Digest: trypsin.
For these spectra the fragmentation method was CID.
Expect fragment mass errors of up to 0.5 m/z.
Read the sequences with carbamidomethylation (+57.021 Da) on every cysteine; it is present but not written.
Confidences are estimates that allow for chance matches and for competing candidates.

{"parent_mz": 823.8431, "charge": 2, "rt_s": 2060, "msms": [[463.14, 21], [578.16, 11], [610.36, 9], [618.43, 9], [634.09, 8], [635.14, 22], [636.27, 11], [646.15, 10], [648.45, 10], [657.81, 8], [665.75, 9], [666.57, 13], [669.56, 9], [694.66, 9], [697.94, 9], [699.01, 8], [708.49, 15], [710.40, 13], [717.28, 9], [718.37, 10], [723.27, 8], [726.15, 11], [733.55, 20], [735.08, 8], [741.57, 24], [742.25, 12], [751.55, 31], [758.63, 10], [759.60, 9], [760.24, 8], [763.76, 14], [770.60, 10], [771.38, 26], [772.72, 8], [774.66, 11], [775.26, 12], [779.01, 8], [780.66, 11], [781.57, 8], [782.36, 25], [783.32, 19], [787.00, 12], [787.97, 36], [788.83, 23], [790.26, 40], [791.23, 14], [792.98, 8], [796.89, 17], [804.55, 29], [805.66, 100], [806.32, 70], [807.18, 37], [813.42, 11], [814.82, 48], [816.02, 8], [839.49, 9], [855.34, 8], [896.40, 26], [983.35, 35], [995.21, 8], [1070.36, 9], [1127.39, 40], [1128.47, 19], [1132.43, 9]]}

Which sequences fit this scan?
SGGGGGFGSSGGFGDSGSGR - confident

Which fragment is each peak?
  814.82 prec-H2O²⁺
  1127.39 y13
  790.26 b11-H2O
  983.35 y11
  896.40 y10
  782.36 y8
  635.14 y7
  463.14 y5
  1128.47 y13 isotope
  791.23 b11-H2O isotope
  578.16 y6
  646.15 b9-H2O
  839.49 y9
  1070.36 y12
  723.27 y17²⁺ or a10
  995.21 b13-NH3

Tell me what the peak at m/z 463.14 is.
The peak at m/z 463.14 comes from y5, that is, the last 5 residues (SGSGR), charge 1+.

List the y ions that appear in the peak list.
y5, y6, y7, y8, y9, y10, y11, y12 and y13.